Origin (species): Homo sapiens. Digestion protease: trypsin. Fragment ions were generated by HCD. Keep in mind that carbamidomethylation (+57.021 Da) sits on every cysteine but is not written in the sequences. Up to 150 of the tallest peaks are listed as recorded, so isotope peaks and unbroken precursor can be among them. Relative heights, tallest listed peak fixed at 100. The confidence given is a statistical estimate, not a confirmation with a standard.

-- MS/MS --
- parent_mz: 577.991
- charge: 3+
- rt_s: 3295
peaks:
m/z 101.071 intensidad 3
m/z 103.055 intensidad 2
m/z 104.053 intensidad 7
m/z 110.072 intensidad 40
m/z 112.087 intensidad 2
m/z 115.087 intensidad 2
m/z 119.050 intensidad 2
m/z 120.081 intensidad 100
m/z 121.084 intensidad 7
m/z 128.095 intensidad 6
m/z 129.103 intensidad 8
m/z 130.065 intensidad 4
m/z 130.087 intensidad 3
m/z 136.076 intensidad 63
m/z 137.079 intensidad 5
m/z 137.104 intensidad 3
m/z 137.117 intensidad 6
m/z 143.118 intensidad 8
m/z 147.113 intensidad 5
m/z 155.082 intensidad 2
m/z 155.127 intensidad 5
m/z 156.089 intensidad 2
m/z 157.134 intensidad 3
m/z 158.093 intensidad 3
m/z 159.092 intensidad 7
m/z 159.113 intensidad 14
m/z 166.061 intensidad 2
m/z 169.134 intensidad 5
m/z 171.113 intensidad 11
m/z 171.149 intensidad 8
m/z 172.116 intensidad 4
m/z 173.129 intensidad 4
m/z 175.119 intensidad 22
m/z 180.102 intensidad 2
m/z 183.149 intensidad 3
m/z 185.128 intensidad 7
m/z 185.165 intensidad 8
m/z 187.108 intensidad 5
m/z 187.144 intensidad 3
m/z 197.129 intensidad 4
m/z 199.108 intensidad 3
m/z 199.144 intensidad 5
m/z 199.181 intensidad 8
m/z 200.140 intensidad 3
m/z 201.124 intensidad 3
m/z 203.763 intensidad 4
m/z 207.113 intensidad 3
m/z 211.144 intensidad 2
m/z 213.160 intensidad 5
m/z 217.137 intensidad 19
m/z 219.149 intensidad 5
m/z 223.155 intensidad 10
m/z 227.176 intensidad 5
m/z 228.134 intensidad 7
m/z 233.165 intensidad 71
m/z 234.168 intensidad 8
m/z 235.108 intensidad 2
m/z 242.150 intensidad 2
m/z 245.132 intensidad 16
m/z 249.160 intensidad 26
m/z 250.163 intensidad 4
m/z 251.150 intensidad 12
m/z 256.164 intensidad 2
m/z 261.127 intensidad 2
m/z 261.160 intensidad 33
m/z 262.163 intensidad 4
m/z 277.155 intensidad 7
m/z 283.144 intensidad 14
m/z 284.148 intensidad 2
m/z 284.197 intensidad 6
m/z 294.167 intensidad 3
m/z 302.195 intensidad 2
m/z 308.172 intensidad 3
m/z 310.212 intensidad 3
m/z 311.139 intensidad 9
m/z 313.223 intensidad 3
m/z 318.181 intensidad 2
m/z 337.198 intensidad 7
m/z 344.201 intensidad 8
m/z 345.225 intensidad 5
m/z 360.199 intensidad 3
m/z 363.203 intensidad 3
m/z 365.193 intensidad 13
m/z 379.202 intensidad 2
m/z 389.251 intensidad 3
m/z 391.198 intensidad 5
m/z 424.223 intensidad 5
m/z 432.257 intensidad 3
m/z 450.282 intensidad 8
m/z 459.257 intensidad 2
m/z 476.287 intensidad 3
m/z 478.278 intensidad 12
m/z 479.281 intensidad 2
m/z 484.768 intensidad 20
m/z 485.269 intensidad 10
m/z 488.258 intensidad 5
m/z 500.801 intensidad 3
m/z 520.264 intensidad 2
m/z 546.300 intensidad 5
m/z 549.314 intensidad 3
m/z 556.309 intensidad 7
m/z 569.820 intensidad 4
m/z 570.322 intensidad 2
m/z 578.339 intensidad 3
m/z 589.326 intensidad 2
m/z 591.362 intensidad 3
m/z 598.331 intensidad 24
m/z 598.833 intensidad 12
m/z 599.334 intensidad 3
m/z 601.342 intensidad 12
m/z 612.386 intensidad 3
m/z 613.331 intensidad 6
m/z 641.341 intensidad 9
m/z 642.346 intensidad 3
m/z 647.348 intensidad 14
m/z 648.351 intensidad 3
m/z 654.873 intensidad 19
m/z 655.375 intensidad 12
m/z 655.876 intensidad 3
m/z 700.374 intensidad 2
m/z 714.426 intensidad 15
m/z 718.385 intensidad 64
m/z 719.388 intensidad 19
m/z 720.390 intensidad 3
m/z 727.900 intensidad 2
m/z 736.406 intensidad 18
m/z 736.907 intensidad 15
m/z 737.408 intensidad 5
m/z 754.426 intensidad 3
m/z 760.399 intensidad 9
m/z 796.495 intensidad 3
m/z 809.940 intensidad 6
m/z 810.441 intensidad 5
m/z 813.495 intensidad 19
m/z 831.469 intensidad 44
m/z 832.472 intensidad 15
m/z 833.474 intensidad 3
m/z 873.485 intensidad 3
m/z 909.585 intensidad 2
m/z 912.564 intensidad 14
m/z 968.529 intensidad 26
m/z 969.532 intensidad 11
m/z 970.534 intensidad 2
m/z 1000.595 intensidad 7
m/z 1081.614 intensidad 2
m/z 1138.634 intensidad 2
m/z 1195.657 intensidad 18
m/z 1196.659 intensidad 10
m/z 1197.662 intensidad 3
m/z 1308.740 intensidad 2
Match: IFYIGGLHIATNSGIR [99%]
Mods: none
Theoretical neutral mass: 1730.9468 Da
Cleavages seen: 14 of 15
Protein's organism: Homo sapiens
Precursor neutral mass: 1730.951 Da
Interpreted peaks:
120.081 → F immonium
233.165 → a2
718.385 → y7
136.076 → Y immonium
831.469 → y8
110.072 → H immonium
261.160 → b2
249.160 → int. YI-CO
968.529 → y9
598.331 → y12++
175.119 → y1
484.768 → y9++
654.873 → y13++
719.388 → y7 isotope
1195.657 → y12
736.406 → y14++
832.472 → y8 isotope
736.907 → y14++ isotope
647.348 → y6
283.144 → int. FY-CO
365.193 → int. GGLH
598.833 → y12++ isotope
655.375 → y13++ isotope
251.150 → int. LH
969.532 → y9 isotope
171.113 → int. IG
1196.659 → y12 isotope
223.155 → int. LH-CO
485.269 → y9++ isotope
311.139 → int. FY
234.168 → a2 isotope
143.118 → int. IG-CO
185.128 → int. IA
121.084 → F immonium isotope
228.134 → int. IGG
277.155 → int. YI
809.940 → y15++
546.300 → y5
137.079 → Y immonium isotope
810.441 → y15++ isotope
424.223 → b3
391.198 → int. YIGG
345.225 → y3
737.408 → y14++ 2nd isotope
262.163 → b2 isotope
569.820 → y11++
250.163 → int. YI-CO isotope
599.334 → y12++ 2nd isotope
648.351 → y6 isotope
308.172 → int. GLH
158.093 → y1-NH3
157.134 → int. IA-CO
655.876 → y13++ 2nd isotope
432.257 → y4
720.390 → y7 2nd isotope
833.474 → y8 2nd isotope
1197.662 → y12 2nd isotope
570.322 → y11++ isotope
1308.740 → y13
700.374 → y7-H2O
1138.634 → y11
970.534 → y9 2nd isotope
112.087 → R-NH3 immonium
589.326 → y12-H2O++
1081.614 → y10
284.148 → int. FY-CO isotope